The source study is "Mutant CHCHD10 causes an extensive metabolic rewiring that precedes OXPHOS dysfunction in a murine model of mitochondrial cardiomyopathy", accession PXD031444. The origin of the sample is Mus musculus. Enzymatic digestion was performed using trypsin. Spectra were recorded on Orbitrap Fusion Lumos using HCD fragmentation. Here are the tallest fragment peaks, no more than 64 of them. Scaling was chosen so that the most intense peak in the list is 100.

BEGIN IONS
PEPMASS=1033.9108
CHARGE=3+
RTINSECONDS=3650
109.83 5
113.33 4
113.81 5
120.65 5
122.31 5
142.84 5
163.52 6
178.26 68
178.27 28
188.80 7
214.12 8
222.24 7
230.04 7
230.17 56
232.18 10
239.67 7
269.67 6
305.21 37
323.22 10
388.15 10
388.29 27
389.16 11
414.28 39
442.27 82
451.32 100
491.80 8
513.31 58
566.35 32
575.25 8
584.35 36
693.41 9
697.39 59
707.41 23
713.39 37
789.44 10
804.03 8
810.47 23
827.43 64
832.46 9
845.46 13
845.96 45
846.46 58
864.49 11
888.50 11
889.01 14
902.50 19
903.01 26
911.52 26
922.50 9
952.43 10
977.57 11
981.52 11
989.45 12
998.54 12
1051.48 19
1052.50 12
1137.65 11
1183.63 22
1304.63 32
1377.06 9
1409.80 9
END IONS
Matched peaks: 305.21 whole tag | 414.28 a1 | 442.27 b1 | 451.32 y1 | 513.31 b2 | 566.35 y2 | 584.35 b3 | 697.39 y3 | 707.41 b8²⁺ | 713.39 b4 | 810.47 y4 | 827.43 b5 | 845.96 b10²⁺ | 846.46 b10²⁺ isotope | 864.49 internal PGK[TMTpro]YN | 902.50 b11²⁺ | 903.01 b11²⁺ isotope | 911.52 y5 | 981.52 b7 | 1183.63 y8 | 1409.80 y10
Match: [TMTpro]-HAAENPGK[TMTpro]YNILGTNTIMDK[TMTpro] 0.99
Modifications: a TMTpro tag on the N-terminus, a TMTpro tag on K8 and a TMTpro tag on K20
Chemical formula: C118[13C]21H226N30[15N]6O40S
Mass error: +3.3 ppm
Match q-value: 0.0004
Species: Mus musculus
Residues the ladder does not order: P6-G7, Y9-N10, G13-N15